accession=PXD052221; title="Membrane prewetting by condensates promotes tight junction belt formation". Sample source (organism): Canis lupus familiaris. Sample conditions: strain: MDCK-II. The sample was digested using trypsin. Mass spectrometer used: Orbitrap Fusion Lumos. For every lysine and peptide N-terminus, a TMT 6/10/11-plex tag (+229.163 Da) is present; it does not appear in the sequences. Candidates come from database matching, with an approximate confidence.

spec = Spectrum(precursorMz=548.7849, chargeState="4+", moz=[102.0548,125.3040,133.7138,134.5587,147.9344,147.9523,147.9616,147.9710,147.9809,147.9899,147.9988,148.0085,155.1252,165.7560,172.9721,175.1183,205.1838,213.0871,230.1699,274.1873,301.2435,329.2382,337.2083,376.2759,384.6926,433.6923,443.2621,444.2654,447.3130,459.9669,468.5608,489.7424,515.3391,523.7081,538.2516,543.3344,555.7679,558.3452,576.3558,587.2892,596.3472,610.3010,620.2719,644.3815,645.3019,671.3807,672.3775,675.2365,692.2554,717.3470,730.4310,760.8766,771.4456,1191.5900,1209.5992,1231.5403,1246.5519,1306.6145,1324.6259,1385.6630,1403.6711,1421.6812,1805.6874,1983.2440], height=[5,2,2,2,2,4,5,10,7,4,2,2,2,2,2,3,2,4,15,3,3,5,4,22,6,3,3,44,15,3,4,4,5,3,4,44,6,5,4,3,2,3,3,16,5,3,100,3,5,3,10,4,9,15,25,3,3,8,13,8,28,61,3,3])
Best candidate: VDVEVPDVNIDGPEAK with a calcium ion in place of two protons (+37.947 Da); the site is not settled (0.90)
Neutral mass: 2191.110 Da
Peak identities: immonium E 102.05, internal-PD 213.09, intact tag 230.17, a1 301.24, b1 329.24, y4^2+ 337.21, y1 376.28, y6-17^2+ 433.69, b2 444.27, y2 447.31, y7-18^2+ 489.74, a3 515.34, b3 543.33, y8^2+ 555.77, y3-18 558.35, y3 576.36, a4 644.38, b4 672.38, internal-PDVNID(+37.95) 692.26, y5 730.43, y12^2+ 760.88, b5 771.45, y9-18 1191.59, y9 1209.60, y10-18 1306.61, y10 1324.63, y11-18 1403.67, y11 1421.68